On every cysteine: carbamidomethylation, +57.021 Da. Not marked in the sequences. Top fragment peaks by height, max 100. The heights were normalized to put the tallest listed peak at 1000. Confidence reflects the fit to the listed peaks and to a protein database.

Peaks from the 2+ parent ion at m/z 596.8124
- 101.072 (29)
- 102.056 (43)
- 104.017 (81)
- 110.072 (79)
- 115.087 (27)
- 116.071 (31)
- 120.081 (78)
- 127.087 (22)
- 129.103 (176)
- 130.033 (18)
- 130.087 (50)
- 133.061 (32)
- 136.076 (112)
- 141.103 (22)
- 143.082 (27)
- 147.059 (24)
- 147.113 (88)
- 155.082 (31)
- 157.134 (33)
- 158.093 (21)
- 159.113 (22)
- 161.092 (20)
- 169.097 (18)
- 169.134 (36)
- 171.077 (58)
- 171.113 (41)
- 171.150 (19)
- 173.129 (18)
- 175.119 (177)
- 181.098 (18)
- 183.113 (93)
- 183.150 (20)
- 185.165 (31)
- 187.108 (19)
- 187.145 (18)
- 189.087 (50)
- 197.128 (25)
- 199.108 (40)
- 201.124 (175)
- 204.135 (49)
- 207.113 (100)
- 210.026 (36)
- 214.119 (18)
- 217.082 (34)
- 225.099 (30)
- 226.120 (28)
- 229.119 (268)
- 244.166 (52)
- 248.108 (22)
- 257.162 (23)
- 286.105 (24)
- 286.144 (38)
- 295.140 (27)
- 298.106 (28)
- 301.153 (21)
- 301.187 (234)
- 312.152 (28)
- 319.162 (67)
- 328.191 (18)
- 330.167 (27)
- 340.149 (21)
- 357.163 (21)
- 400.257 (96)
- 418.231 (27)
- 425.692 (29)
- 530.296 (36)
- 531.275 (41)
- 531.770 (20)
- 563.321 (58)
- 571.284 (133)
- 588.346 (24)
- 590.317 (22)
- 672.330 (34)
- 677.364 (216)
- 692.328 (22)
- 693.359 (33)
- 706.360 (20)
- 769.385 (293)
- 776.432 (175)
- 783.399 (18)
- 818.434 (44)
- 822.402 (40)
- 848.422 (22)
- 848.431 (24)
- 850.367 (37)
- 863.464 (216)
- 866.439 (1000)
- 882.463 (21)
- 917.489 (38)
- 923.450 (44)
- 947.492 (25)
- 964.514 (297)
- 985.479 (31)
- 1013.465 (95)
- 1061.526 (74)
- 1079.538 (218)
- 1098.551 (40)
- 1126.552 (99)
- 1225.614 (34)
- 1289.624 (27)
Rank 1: IDTSVNYVGPK, 0.99
Modified residues: none
Calculated mass: 1191.6136 Da
Precursor mass error: -2.8 ppm
Share of listed intensity explained: 38%
Bond coverage: 10 of 10
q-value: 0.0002
Protein: Flagellar Member 4 (Tb08.6H23.220, Q57U50)
Protein's organism: Trypanosoma brucei
Order not shown by the fragments: none
Ion assignments: y(1)-H2O at 129.103, y(1)-NH3 at 130.087, imm. Y at 136.076, y(1) at 147.113, a(2) at 201.124, b(2) at 229.119, y(2) at 244.166, int SVN at 301.153, y(3) at 301.187, b(3) at 330.167, y(4) at 400.257, y(5) at 563.321, y(6) at 677.364, y(7) at 776.432, y(8) at 863.464, y(9)-NH3 at 947.492, y(9) at 964.514, y(10)-H2O at 1061.526, y(10) at 1079.538

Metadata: Species: Trypanosoma brucei. Recorded for this sample: material: cells; time: bloodstream form. Digestion enzyme: trypsin. Spectra from Q Exactive. Processing: isotope clusters collapsed and converted to charge 1; other peaks left as measured.